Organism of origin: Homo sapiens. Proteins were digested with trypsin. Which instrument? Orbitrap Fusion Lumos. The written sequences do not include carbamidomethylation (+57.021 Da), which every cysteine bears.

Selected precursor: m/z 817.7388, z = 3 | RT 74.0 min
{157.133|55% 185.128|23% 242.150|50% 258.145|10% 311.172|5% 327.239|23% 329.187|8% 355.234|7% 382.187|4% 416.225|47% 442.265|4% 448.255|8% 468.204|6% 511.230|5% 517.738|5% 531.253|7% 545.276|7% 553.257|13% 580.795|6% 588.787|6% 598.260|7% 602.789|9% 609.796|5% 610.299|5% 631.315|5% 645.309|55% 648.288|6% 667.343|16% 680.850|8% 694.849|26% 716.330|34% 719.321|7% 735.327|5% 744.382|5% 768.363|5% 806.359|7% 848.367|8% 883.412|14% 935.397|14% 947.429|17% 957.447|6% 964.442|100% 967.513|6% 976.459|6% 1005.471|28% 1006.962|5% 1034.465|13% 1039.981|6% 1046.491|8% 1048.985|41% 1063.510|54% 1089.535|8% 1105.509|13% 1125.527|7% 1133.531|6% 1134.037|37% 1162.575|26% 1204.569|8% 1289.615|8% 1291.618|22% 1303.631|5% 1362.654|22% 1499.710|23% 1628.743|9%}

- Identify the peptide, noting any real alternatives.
  ALGISPFHEHAEVVFTANDSGPR - high

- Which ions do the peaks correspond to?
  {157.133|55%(a2) 185.128|23%(b2) 242.150|50%(b3) 258.145|10%(int GIS) 311.172|5%(?) 327.239|23%(a4) 329.187|8%(y3) 355.234|7%(b4) 382.187|4%(int PFH) 416.225|47%(y4) 442.265|4%(b5) 448.255|8%(?) 468.204|6%(?) 511.230|5%(int PFHE) 517.738|5%(?) 531.253|7%(y5) 545.276|7%(b10++) 553.257|13%(?) 580.795|6%(b11++) 588.787|6%(?) 598.260|7%(?) 602.789|9%(?) 609.796|5%(?) 610.299|5%(?) 631.315|5%(?) 645.309|55%(b12++) 648.288|6%(int PFHEH) 667.343|16%(?) 680.850|8%(?) 694.849|26%(b13++) 716.330|34%(y7) 719.321|7%(int PFHEHA) 735.327|5%(?) 744.382|5%(b14++) 768.363|5%(?) 806.359|7%(y15-NH3++) 848.367|8%(?) 883.412|14%(y16++) 935.397|14%(?) 947.429|17%(y9-NH3) 957.447|6%(?) 964.442|100%(y9) 967.513|6%(?) 976.459|6%(?) 1005.471|28%(y18++) 1006.962|5%(?) 1034.465|13%(?) 1039.981|6%(y19-H2O++) 1046.491|8%(y10-NH3) 1048.985|41%(y19++) 1063.510|54%(y10) 1089.535|8%(b10) 1105.509|13%(y20++) 1125.527|7%(y21-NH3++) 1133.531|6%(?) 1134.037|37%(y21++) 1162.575|26%(y11) 1204.569|8%(?) 1289.615|8%(b12) 1291.618|22%(y12) 1303.631|5%(?) 1362.654|22%(y13) 1499.710|23%(y14) 1628.743|9%(y15)}

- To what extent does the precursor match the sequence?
  The expected m/z is 817.7399, making the error -1.3 ppm.

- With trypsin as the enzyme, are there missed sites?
  None.